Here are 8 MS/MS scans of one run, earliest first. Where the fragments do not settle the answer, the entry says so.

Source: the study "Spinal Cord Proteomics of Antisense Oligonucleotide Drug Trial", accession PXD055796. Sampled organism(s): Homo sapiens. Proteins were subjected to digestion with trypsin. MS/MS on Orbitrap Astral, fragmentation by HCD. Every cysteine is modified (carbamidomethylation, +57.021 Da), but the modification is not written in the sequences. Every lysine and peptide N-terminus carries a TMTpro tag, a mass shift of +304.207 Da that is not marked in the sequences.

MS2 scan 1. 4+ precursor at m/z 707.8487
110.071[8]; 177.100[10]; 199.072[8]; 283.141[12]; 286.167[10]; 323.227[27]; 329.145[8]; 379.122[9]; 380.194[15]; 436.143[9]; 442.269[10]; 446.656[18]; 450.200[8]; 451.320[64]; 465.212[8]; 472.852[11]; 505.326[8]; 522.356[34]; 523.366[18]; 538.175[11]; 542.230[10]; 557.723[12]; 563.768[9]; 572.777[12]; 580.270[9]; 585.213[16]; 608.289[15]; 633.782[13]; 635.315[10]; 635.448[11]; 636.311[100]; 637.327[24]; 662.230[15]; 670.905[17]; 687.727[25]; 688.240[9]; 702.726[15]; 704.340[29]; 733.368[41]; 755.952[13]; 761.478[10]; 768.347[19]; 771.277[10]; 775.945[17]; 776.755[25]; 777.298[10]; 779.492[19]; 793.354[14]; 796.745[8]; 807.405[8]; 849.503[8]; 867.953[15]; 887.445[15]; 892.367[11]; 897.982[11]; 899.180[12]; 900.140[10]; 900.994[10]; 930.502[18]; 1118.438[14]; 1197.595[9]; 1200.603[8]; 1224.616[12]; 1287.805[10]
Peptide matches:
- SEDPPGQEAGSEEEGSSASGLAK with an M+1 precursor, 90%
Taxon: Homo sapiens
Order not fixed by the main ion series: S1-D3, P5-G6, Q7-A18, S19-G20
Marked peaks:
- 283.14: internal PGQ
- 329.15: internal QEA
- 380.19: internal PPGQ
- 451.32: y_1
- 505.33: y_2-NH3
- 522.36: y_2
- 580.27: internal PPGQEA
- 635.45: y_3
- 636.31: b_3
- 733.37: b_4
- 761.48: y_5-H2O
- 779.49: y_5
- 887.45: b_6

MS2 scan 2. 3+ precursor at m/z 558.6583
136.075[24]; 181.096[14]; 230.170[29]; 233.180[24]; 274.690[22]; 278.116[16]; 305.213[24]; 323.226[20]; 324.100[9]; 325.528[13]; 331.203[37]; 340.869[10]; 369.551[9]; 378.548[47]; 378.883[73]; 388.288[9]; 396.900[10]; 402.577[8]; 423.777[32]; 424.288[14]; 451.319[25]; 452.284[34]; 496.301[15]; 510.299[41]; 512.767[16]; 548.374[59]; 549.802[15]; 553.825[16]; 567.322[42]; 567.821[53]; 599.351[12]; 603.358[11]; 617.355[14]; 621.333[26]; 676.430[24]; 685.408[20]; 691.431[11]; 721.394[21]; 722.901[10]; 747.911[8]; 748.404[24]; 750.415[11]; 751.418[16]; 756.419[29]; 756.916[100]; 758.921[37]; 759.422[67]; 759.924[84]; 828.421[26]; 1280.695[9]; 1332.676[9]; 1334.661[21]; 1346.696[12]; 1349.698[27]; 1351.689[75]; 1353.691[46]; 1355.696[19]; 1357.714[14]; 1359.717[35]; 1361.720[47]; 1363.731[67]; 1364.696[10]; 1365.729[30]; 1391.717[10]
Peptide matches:
- FFGGDR(me)GAPK, 40%
Marked peaks:
- 274.69: y_2++
- 305.21: whole tag
- 423.78: y_5++
- 424.29: a_1
- 451.32: y_1
- 452.28: b_1
- 548.37: y_2
- 599.35: b_2
- 676.43: y_4
- 828.42: b_5

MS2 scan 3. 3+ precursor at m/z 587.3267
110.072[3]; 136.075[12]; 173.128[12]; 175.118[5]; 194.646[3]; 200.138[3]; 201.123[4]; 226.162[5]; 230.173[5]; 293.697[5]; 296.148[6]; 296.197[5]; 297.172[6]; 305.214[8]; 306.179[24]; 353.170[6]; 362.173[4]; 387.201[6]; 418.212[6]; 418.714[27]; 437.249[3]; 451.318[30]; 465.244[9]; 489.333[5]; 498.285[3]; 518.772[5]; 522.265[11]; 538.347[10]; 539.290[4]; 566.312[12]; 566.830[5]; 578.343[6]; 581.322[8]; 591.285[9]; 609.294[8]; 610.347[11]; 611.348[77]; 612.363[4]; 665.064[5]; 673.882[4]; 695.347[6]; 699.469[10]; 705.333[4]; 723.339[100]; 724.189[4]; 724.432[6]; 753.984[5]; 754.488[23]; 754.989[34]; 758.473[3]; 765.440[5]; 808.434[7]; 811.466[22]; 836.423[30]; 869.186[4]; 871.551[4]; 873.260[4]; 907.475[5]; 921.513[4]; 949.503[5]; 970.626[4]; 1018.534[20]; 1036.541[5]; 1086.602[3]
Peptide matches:
- CGSNLLSICK, 99%
Taxon: Homo sapiens
Order not fixed by the main ion series: none
Marked peaks:
- 173.13: internal LS-CO
- 201.12: internal LS
- 226.16: y_1++
- 305.21: whole tag
- 306.18: y_2++
- 437.25: a_1
- 451.32: y_1
- 465.24: b_1
- 522.27: b_2
- 581.32: prec-H2O+++
- 591.29: b_3-H2O
- 609.29: b_3
- 611.35: y_2
- 695.35: a_4
- 705.33: b_4-H2O
- 723.34: b_4
- 724.43: y_3
- 811.47: y_4
- 836.42: b_5
- 921.51: a_6
- 949.50: b_6
- 1018.53: b_7-H2O
- 1036.54: b_7

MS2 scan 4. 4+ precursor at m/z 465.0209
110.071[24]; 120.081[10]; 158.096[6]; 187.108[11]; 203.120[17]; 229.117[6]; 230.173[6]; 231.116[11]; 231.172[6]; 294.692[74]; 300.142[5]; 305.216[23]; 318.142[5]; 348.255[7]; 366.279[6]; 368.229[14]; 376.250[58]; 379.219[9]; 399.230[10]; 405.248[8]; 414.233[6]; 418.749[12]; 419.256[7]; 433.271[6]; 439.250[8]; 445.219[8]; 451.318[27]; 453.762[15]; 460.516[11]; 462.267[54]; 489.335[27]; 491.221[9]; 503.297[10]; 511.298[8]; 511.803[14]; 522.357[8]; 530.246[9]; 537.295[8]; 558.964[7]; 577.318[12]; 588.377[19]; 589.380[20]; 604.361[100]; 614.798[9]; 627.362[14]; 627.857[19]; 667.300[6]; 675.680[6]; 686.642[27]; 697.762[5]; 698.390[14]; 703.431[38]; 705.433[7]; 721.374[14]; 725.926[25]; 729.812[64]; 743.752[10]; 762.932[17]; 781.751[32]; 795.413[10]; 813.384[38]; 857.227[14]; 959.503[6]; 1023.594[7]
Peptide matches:
- ALDVMVSTFHK with an M+1 precursor, 99%
Taxon: Homo sapiens
Order not fixed by the main ion series: none
Marked peaks:
- 110.07: immonium H
- 120.08: immonium F
- 187.11: internal VS
- 203.12: internal VM-CO
- 229.12: internal LD
- 231.12: internal VM
- 294.69: y_2++
- 305.22: whole tag
- 348.26: a_1
- 368.23: y_3++
- 376.25: b_1
- 418.75: y_4++
- 451.32: y_1
- 460.52: prec-NH3++++
- 462.27: y_5++
- 489.34: b_2
- 511.80: y_6++
- 577.32: y_7++
- 588.38: y_2
- 589.38: y_2 iso1
- 604.36: b_3
- 703.43: b_4

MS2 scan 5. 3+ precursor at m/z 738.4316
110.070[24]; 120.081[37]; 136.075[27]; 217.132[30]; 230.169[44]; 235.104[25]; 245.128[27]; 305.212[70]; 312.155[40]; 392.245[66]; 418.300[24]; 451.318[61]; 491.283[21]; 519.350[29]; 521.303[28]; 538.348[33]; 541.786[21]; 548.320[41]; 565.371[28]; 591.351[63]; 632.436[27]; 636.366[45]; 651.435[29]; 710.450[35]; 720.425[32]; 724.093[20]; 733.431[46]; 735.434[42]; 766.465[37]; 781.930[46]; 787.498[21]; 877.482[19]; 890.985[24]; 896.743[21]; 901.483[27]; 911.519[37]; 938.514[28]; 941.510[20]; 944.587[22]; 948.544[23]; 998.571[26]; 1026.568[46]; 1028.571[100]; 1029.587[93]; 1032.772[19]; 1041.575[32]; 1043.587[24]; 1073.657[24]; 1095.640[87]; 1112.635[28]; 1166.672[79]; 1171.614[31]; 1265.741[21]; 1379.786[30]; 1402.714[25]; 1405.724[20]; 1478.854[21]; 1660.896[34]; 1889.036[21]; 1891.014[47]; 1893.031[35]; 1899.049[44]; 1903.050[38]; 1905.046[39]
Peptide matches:
- SPFVVNVAPPLDLSK with a sodium ion in place of a proton (+21.982 Da); the site is not settled, 90%
Taxon: Homo sapiens
Marked peaks:
- 120.08: immonium F
- 305.21: whole tag
- 392.25: b_1
- 451.32: y_1
- 491.28: y_6-NH3++
- 538.35: y_2
- 548.32: y_7++
- 636.37: b_3
- 651.44: y_3
- 735.43: b_4
- 911.52: y_14++
- 948.54: b_6
- 998.57: y_6
- 1029.59: b_7-H2O
- 1095.64: y_7
- 1166.67: y_8
- 1265.74: y_9
- 1379.79: y_10
- 1478.85: y_11

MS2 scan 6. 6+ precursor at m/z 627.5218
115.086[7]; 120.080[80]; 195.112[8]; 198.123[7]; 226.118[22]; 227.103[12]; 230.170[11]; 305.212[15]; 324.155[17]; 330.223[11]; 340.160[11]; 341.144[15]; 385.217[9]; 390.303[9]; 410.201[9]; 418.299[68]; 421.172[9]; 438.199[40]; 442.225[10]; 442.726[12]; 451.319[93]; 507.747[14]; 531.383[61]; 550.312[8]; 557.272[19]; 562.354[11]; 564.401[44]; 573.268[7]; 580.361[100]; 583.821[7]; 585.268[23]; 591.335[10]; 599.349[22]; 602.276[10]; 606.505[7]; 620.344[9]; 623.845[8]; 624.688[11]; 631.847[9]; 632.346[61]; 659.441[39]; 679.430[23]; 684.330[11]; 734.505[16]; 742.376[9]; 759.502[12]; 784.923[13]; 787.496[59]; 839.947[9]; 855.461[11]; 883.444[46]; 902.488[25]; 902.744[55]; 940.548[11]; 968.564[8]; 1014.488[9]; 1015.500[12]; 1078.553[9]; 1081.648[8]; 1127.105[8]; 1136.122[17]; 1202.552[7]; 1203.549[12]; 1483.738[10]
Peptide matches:
- LIQQPQNASMFVNRPALGILPPENFVEK with an M+1 precursor, 85%
Taxon: Homo sapiens
Order not fixed by the main ion series: P5-L20, P22-E23, N24-F25
Marked peaks:
- 120.08: immonium F
- 195.11: internal PP
- 198.12: internal QP-CO
- 226.12: internal QP
- 227.10: internal PE
- 305.21: whole tag
- 324.16: internal PPE
- 340.16: internal PQN
- 341.14: internal PEN
- 390.30: a_1
- 418.30: b_1
- 438.20: internal PPEN
- 451.32: y_1
- 531.38: b_2
- 562.35: y_2-H2O
- 580.36: y_2
- 583.82: y_7++
- 585.27: internal PPENF
- 632.35: y_8++
- 659.44: b_3
- 679.43: y_3
- 684.33: internal PPENFV
- 759.50: a_4
- 787.50: b_4
- 940.55: y_5
- 1127.11: b_18-NH3++

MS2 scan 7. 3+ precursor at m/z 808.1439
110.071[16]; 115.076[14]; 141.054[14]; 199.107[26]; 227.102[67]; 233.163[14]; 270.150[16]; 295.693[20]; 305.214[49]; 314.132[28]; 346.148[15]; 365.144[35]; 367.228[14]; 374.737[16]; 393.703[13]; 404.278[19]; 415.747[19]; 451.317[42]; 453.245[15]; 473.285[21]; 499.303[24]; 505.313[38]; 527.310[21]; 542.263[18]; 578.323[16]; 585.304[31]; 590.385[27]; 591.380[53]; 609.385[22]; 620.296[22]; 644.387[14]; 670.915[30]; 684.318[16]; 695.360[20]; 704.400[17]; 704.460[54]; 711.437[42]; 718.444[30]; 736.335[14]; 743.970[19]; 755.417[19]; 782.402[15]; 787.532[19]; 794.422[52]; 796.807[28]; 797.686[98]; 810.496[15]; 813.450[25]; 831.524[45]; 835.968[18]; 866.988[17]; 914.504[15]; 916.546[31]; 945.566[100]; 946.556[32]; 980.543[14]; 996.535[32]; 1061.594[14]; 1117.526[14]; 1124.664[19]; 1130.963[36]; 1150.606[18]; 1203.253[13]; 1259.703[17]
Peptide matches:
- TLAQLNPESSLFIIAS(-h2o)K, 40%
Marked peaks:
- 305.21: whole tag
- 314.13: internal PES
- 451.32: y_1
- 453.25: internal QLNP
- 590.39: b_3
- 591.38: y_3
- 704.46: y_4
- 718.44: b_4
- 831.52: b_5
- 945.57: b_6

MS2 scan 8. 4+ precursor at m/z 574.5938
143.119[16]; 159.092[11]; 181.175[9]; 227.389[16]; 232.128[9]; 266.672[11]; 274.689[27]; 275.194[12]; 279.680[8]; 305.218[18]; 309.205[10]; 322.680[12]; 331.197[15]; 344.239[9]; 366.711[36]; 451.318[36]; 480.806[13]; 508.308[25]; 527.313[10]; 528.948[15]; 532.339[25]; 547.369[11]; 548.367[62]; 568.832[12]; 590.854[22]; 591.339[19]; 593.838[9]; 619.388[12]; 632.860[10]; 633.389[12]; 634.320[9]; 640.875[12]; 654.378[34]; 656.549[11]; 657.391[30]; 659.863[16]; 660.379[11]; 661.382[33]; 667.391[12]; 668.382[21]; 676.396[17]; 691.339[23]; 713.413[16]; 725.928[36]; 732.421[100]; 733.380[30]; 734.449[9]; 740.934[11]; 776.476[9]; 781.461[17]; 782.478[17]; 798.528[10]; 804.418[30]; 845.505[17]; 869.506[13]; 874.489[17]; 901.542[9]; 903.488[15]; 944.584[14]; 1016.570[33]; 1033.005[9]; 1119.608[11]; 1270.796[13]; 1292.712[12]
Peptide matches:
- INEAIVAVQAIIADPK, carrying a sodium ion in place of a proton (+21.982 Da) at an undetermined site, 90%
Taxon: Homo sapiens
Marked peaks:
- 274.69: y_2++
- 451.32: y_1
- 527.31: y_7++
- 532.34: b_2
- 548.37: y_2
- 591.34: y_8++
- 633.39: a_3
- 640.88: y_9++
- 661.38: b_3
- 667.39: y_10-H2O++
- 676.40: y_10++
- 725.93: y_11++
- 732.42: b_4
- 782.48: y_12++
- 845.51: b_5
- 869.51: y_5